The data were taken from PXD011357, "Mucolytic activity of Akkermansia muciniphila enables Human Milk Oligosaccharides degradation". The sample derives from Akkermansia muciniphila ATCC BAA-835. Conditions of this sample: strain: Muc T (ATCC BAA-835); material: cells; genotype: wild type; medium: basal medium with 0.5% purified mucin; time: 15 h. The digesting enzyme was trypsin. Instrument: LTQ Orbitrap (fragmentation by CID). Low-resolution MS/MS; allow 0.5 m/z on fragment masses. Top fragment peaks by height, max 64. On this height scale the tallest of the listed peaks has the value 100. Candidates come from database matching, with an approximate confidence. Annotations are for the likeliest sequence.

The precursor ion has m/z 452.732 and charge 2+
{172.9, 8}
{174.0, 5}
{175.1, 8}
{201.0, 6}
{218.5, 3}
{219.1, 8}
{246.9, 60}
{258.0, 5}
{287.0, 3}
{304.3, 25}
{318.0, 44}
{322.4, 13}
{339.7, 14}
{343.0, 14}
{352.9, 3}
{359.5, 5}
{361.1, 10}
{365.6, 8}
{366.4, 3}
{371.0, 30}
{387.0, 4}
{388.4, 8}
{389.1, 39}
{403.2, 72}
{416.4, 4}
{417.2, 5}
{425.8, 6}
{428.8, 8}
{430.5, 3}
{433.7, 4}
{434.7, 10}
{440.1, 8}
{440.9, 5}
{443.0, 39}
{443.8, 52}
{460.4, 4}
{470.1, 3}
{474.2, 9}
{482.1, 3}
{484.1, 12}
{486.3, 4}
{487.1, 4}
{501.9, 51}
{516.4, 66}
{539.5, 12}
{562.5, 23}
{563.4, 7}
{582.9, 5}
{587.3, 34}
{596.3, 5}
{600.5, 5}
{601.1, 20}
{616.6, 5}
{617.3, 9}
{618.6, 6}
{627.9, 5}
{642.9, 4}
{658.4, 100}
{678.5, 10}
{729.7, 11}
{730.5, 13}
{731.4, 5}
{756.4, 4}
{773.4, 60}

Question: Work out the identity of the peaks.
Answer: 175.1: y1, 219.1: a2, 246.9: b2, 304.3: y2, 318.0: b3, 361.1: a4, 371.0: b4-H2O, 389.1: b4, 403.2: y3, 443.8: p-H2O++, 474.2: a5, 484.1: b5-H2O, 516.4: y4, 587.3: y5, 601.1: b6, 658.4: y6, 730.5: b7, 731.4: b7 isotope, 756.4: y7-NH3, 773.4: y7

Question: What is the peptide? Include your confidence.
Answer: MDAALVER
Reliability: 99%
Next best: none in contention

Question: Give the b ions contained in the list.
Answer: b2, b3, b4, b6 and b7.

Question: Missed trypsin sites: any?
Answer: No missed sites.

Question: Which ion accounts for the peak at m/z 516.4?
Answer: For m/z 516.4, the assignment is y4: the last 4 residues (LVER), charge 1+.

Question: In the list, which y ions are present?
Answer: y1, y2, y3, y4, y5, y6 and y7.